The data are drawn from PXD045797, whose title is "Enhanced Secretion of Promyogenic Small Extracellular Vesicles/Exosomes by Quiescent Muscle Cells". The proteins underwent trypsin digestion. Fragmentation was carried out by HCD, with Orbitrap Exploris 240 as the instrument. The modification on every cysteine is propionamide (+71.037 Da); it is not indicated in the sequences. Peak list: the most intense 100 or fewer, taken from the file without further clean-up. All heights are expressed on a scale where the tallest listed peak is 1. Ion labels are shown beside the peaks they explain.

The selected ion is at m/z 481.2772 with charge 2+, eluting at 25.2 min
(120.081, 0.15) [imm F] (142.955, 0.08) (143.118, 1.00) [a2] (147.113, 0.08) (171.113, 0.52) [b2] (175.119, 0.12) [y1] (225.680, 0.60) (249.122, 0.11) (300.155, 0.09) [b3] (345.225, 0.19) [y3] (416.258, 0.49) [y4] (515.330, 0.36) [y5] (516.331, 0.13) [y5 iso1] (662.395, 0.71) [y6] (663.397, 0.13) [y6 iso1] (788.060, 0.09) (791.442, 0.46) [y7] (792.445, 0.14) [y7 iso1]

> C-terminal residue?
R, arginine.

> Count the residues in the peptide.
Residues: 9.

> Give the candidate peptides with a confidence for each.
VAEFVAAVR (prob. 99%)